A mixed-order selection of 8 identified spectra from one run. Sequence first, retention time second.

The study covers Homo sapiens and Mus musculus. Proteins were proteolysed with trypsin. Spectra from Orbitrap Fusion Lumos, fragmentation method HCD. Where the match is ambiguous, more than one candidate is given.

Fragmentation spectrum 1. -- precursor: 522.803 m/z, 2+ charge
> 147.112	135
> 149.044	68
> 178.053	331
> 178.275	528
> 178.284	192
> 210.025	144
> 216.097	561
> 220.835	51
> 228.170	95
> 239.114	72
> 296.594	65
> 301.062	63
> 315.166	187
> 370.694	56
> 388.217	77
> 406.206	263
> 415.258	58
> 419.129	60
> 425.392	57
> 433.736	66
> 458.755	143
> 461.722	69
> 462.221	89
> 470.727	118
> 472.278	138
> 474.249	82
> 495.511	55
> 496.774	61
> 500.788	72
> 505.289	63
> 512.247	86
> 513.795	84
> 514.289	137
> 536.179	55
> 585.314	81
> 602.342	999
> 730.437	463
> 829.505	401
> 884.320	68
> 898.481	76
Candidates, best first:
  TNVKPRAMK: firm
Peak assignments: 147.11: y1; 216.10: b2; 228.17: internal VK; 315.17: b3; 415.26: y7++; 472.28: y8++; 505.29: y4; 513.80: prec-H2O++; 514.29: prec-NH3++; 585.31: y5-NH3; 602.34: y5; 730.44: y6; 829.51: y7
Retention time: 8.4 min

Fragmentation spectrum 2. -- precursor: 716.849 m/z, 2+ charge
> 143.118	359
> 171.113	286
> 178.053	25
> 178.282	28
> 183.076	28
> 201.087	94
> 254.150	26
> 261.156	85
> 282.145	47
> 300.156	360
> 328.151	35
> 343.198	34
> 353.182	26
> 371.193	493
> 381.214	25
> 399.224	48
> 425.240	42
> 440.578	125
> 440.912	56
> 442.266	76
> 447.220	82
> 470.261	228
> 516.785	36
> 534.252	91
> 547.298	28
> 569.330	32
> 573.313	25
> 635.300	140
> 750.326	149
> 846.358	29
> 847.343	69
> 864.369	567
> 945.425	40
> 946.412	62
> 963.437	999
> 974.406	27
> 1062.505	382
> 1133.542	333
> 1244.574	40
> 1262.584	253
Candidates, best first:
  AVEAVVNDTSGENK: firm
Peak assignments: 143.12: a2; 171.11: b2; 183.08: internal EA-H2O; 201.09: internal EA; 261.16: y2; 282.15: b3-H2O; 300.16: b3; 343.20: a4; 353.18: b4-H2O; 371.19: b4; 399.22: internal VEAV; 442.27: a5; 447.22: y4; 470.26: b5; 534.25: y5; 569.33: b6; 635.30: y6; 750.33: y7; 846.36: y8-H2O; 847.34: y8-NH3; 864.37: y8; 945.43: y9-H2O; 946.41: y9-NH3; 963.44: y9; 1062.51: y10; 1133.54: y11; 1244.57: y12-H2O; 1262.58: y12
Retention time: 22.4 min

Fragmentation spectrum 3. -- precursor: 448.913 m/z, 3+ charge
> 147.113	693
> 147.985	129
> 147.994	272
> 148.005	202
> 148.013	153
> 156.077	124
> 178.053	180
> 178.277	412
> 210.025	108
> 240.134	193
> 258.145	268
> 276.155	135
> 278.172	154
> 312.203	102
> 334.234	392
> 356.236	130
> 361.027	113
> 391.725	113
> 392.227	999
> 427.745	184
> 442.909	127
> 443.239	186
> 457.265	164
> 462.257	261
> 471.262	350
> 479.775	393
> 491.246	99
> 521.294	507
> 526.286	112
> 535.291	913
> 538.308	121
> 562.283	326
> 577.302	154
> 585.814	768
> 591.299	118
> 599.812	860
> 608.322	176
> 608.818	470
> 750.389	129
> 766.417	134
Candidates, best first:
  LRRELDASQEK: firm
Peak assignments: 147.11: y1; 258.15: y2-H2O; 276.16: y2; 278.17: b4++; 392.23: b6++; 427.75: b7++; 442.91: prec-H2O+++; 443.24: prec-NH3+++; 462.26: b8-H2O++; 471.26: b8++; 491.25: y4; 526.29: b9-H2O++; 535.29: b9++; 538.31: b4-NH3; 562.28: y5; 591.30: b10-NH3++; 599.81: b10++; 766.42: b6-NH3
Retention time: 15.3 min

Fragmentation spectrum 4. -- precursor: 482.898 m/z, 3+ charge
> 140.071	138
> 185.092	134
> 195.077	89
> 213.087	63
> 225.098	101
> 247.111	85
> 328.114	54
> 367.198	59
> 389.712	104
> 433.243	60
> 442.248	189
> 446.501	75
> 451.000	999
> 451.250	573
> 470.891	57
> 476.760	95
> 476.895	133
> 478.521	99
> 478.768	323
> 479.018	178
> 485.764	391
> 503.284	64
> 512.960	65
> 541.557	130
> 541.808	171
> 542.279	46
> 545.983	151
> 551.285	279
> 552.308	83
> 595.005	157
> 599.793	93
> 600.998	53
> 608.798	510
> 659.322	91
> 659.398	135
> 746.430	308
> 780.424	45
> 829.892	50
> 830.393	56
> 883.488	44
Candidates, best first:
  ETDMSHSGWRLK: firm
Peak assignments: 213.09: b2-H2O; 328.11: b3-H2O; 433.24: y7-H2O++; 442.25: y7++; 476.76: y8-H2O++; 476.90: prec-H2O+++; 485.76: y8++; 542.28: y9-H2O++; 551.29: y9++; 599.79: y10-H2O++; 608.80: y10++; 659.32: y11++; 659.40: y5; 746.43: y6; 883.49: y7
Retention time: 25.8 min

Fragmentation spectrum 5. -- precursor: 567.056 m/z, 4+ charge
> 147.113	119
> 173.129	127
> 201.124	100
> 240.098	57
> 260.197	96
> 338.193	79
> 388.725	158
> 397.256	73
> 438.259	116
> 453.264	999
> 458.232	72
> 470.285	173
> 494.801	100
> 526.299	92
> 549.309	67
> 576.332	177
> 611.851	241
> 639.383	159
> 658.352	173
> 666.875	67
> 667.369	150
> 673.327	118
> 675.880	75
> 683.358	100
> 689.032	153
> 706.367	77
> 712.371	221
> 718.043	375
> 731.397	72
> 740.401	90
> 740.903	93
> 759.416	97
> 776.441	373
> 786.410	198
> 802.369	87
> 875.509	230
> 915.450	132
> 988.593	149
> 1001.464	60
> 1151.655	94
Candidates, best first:
  LSTREAQEQAYLVHIEHLK: firm
Peak assignments: 147.11: y1; 173.13: a2; 201.12: b2; 260.20: y2; 388.73: y6++; 397.26: y3; 438.26: y7++; 458.23: b8++; 494.80: y8++; 526.30: y4; 576.33: y9++; 611.85: y10++; 639.38: y5; 658.35: b6; 666.88: y11-H2O++; 667.37: y11-NH3++; 675.88: y11++; 689.03: y17+++; 718.04: y18+++; 731.40: y12-H2O++; 740.40: y12++; 740.90: y12++ isotope; 759.42: y6-NH3; 776.44: y6; 786.41: b7; 875.51: y7; 915.45: b8; 988.59: y8; 1151.66: y9
Retention time: 33.3 min

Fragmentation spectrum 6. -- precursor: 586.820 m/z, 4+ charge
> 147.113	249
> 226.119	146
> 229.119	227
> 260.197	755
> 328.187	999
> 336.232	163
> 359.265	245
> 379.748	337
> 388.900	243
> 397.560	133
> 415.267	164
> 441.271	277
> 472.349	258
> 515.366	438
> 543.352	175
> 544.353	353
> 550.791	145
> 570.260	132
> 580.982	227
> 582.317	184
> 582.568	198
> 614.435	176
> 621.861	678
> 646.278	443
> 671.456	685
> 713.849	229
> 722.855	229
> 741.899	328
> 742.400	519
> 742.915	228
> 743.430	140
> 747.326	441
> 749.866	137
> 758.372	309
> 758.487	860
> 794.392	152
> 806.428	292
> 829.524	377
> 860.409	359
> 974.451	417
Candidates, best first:
  RASSEDTLNKPGSTAASGVVRLK: firm
Peak assignments: 147.11: y1; 260.20: y2; 336.23: y6++; 379.75: y7++; 415.27: y8++; 515.37: y4; 582.32: prec-H2O++++; 582.57: prec-NH3++++; 614.44: y5; 621.86: y13++; 646.28: b6; 671.46: y6; 713.85: b14-H2O++; 722.86: b14++; 747.33: b7; 749.87: b15-NH3++; 758.37: b15++; 758.49: y7; 829.52: y8; 860.41: b8; 974.45: b9
Retention time: 26.0 min

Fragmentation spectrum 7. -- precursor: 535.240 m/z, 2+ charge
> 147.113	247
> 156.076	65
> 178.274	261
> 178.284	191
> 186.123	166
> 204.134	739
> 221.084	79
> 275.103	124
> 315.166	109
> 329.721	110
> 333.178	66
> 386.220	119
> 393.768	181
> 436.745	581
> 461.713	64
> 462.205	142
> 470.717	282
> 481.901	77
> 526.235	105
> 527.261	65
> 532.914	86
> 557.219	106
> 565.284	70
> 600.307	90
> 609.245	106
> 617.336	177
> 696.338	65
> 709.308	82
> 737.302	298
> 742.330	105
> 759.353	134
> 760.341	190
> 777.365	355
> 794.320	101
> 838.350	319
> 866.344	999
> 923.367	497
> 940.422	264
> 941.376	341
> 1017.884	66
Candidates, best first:
  [+42.0106]-SYC[+57.0215]RQEGK: firm
Peak assignments: 147.11: y1; 186.12: y2-H2O; 204.13: y2; 275.10: b2-H2O; 315.17: y3-H2O; 333.18: y3; 461.71: y7-H2O++; 462.21: y7-NH3++; 470.72: y7++; 526.24: prec-H2O++; 600.31: y5-NH3; 609.25: b4; 617.34: y5; 709.31: a5; 737.30: b5; 759.35: y6-H2O; 760.34: y6-NH3; 777.37: y6; 838.35: a6; 866.34: b6; 923.37: b7; 940.42: y7
Retention time: 8.9 min

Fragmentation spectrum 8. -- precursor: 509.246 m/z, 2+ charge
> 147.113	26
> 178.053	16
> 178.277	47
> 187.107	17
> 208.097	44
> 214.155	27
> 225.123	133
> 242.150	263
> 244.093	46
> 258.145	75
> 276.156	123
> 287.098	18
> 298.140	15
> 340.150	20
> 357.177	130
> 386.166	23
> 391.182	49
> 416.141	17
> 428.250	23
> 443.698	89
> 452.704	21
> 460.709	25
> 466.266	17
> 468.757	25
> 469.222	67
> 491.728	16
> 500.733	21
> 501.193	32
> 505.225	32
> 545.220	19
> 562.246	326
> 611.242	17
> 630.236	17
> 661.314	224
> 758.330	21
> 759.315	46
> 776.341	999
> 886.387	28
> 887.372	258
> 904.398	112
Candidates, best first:
  LQDVGNDEK: firm
Peak assignments: 147.11: y1; 214.16: a2; 225.12: b2-NH3; 242.15: b2; 244.09: internal QD; 258.15: y2-H2O; 276.16: y2; 287.10: internal GND; 340.15: b3-NH3; 357.18: b3; 386.17: internal DVGN; 391.18: y3; 416.14: internal GNDE; 443.70: y8-H2O++; 452.70: y8++; 500.73: prec-NH3++; 505.23: y4; 545.22: y5-NH3; 562.25: y5; 661.31: y6; 758.33: y7-H2O; 759.32: y7-NH3; 776.34: y7; 886.39: y8-H2O; 887.37: y8-NH3; 904.40: y8
Retention time: 12.3 min